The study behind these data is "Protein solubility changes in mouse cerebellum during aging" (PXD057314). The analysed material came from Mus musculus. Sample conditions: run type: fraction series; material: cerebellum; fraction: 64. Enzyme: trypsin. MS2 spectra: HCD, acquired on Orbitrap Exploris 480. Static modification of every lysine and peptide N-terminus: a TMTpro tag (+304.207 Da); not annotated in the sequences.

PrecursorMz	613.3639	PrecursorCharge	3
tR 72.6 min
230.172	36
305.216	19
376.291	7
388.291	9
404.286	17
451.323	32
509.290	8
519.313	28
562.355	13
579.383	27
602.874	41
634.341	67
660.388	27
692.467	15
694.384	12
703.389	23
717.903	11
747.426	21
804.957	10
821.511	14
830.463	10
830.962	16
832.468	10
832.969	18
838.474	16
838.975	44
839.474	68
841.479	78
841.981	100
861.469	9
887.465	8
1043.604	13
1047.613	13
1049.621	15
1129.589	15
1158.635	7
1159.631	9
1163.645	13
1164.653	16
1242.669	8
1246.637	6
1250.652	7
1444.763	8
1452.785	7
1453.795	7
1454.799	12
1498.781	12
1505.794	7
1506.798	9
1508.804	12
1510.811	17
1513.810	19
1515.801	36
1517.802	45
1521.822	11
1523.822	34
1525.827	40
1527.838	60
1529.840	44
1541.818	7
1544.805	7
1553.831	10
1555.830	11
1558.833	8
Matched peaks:
451.323: y1 +K
579.383: y2 +Q
692.467: y3 +I
821.511: y4 +E
602.874: y7++ +LNR
660.388: y8++ +D
717.903: y9++ +D
404.286: b1 +V
519.313: b2 +D
634.341: b3 +D
747.426: b4 +L
861.469: b5 +N
509.290: b6++ +R
694.384: b9++ +EIQ
562.355: y2-NH3
1129.589: b7-NH3
1242.669: b8-NH3
376.291: a1
305.216: whole tag
Suggested sequence: VDDLNREIQK (confidence 99%)
Mass error: +7.8 ppm
Cleavages seen: 9 of 9
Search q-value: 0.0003
Protein match: Formin-binding protein 1 (Fnbp1, Q80TY0)
Location: 417-426
Organism: Mus musculus
Stretches of unproven order: none